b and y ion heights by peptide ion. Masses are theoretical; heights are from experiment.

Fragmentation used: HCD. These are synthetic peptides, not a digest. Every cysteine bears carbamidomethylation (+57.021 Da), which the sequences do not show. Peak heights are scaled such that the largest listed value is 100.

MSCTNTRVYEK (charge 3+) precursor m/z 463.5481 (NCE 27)
147.113 7 y1
219.080 4 b2
276.155 2 y2
439.219 3 y3
455.243 2 y7++
505.767 10 y8++
585.782 33 y9++
629.298 100 y10++
795.436 1 y6
909.479 1 y7
1010.527 4 y8

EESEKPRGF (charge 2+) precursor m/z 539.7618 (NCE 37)
166.086 2 y1
223.108 1 y2
238.634 1 y4++
259.092 10 b2
302.682 5 y5++
346.124 2 b3
367.203 1 y6++
379.209 6 y3
410.719 19 y7++
457.222 12 b8++
475.167 1 b4
475.241 6 y8++
476.262 100 y4
604.357 43 y5
733.399 18 y6
820.431 53 y7
949.474 4 y8

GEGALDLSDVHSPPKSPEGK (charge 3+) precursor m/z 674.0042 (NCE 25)
147.113 3 y1
187.071 33 b2
204.134 8 y2
244.093 26 b3
315.130 30 b4
420.235 6 y8++
428.214 13 b5
430.230 5 y4
463.751 2 y9++
517.262 3 y5
532.280 5 y10++
543.241 5 b6
581.814 9 y11++
591.275 2 b12++
639.328 9 y12++
656.325 7 b7
682.844 34 y13++
739.386 37 y14++
796.899 98 y15++
839.462 12 y8
844.418 4 b17++
853.441 100 y16++
888.960 15 y17++
908.939 7 b18++
917.471 76 y18++
926.494 6 y9
1063.553 2 y10

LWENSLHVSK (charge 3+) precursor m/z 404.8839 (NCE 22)
147.113 5 y1
234.145 11 y2
235.640 3 y4++
292.182 1 y5++
300.171 27 b2
333.213 8 y3
335.698 3 y6++
392.719 11 y7++
429.213 1 b3
440.719 1 b7++
457.241 84 y8++
470.272 14 y4
533.769 2 b9++
550.280 100 y9++
583.356 4 y5
630.288 3 b5
670.388 11 y6
784.431 17 y7
913.474 6 y8

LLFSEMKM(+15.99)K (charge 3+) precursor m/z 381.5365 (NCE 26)
147.113 4 y1
227.175 12 b2
277.145 3 y4++
294.148 7 y2
341.667 2 y5++
385.183 22 y6++
422.243 4 y3
458.717 100 y7++
515.259 39 y8++
553.284 10 y4
682.326 14 y5
769.358 42 y6
916.427 6 y7

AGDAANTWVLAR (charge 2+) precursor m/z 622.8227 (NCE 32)
129.066 12 b2
175.119 17 y1
244.093 80 b3
246.156 17 y2
315.130 33 b4
359.240 30 y3
386.167 12 b5
458.309 32 y4
500.210 3 b6
601.258 3 b7
644.388 53 y5
745.436 47 y6
787.337 1 b8
859.478 100 y7
886.405 1 b9
930.516 71 y8
1001.553 17 y9
1116.580 7 y10
1173.601 3 y11

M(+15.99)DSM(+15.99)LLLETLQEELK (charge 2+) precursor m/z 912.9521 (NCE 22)
147.113 28 y1
260.197 23 y2
263.070 26 b2
350.102 13 b3
389.239 19 y3
497.137 15 b4
518.282 24 y4
610.221 46 b5
646.341 38 y5
723.305 69 b6
759.425 23 y6
781.921 17 y13++
836.389 34 b7
839.434 12 y14++
860.472 54 y7
965.432 29 b8
989.515 95 y8
1066.479 18 b9
1102.599 100 y9
1215.683 61 y10
1328.767 28 y11

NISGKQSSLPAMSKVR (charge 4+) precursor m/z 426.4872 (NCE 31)
175.119 41 y1
228.134 11 b2
245.161 4 y4++
263.486 5 y7+++
274.187 8 y2
310.681 11 y5++
346.200 4 y6++
359.202 2 y10+++
394.726 100 y7++
402.282 5 y3
451.268 7 y8++
458.248 2 b9++
463.594 5 y13+++
489.314 32 y4
492.605 17 y14+++
494.784 3 y9++
510.277 3 b15+++
538.300 8 y10++
602.329 6 y11++
620.355 35 y5
691.392 30 y6
788.445 46 y7

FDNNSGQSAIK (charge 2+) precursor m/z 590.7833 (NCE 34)
147.113 66 y1
260.197 28 y2
263.103 70 b2
331.234 18 y3
377.146 14 b3
418.266 47 y4
546.325 9 y5
603.346 83 y6
690.378 100 y7
804.421 62 y8
918.464 73 y9
1033.491 52 y10

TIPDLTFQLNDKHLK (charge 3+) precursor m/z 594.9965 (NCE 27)
147.113 7 y1
215.139 16 b2
260.197 2 y2
263.179 1 y4++
397.256 2 y3
427.219 1 b4
525.351 2 y4
571.819 1 y9++
622.343 3 y10++
678.885 8 y11++
736.399 7 y12++
754.421 2 y6
762.396 1 b13++
784.925 100 y13++
867.505 2 y7
995.563 1 y8
1142.632 1 y9
1243.679 1 y10